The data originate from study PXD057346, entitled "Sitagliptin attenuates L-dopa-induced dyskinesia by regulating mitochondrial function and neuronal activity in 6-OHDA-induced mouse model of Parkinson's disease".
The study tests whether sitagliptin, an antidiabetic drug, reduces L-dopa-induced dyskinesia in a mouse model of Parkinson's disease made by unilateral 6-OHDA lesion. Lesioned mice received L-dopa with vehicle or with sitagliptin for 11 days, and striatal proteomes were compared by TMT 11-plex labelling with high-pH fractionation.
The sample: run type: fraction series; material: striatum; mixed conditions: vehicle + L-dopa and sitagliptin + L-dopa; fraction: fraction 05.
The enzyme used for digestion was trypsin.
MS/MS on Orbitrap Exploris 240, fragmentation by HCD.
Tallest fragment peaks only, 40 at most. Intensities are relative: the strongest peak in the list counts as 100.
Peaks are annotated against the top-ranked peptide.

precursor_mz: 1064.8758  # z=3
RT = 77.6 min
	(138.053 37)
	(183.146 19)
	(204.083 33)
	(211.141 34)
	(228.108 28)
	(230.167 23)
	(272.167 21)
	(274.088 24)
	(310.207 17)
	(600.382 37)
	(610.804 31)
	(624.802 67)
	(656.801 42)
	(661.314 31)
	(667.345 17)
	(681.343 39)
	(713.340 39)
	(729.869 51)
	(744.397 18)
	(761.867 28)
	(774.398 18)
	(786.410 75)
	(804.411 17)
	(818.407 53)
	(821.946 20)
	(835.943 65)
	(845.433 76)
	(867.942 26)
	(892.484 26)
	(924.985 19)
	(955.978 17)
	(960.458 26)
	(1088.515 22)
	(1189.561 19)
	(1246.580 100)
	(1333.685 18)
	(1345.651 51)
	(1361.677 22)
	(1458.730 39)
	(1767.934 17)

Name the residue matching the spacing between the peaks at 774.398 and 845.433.
A difference of 71.035 is observed; it matches alanine (A), residue mass 71.037.

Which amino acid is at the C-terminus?
R, that is, arginine.

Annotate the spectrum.
272.17 y2
661.31 y6
774.40 y7
845.43 y8
960.46 y9
1088.52 y10
1189.56 y11
1246.58 y12
1345.65 y13
1458.73 y14
729.87 y14²⁺
835.94 y16²⁺
1767.93 y17
656.80 b9²⁺
713.34 b10²⁺
761.87 b11²⁺
818.41 b12²⁺
867.94 b13²⁺
1361.68 b10-CH4SO
183.15 int. IP-CO
211.14 int. IP
310.21 int. PLV
230.17 intact tag

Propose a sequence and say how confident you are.
(tmt)-M(ox)ANYRNTSEIPLVLVGTQDAISSTNPR
Probability correct: 99%
Other contenders: -

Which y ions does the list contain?
y2, y6, y7, y8, y9, y10, y11, y12, y13, y14, y16 and y17.

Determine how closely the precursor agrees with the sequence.
That is an error of -12.3 ppm, since the calculated m/z is 1064.8889.

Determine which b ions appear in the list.
b9, b10, b11, b12 and b13.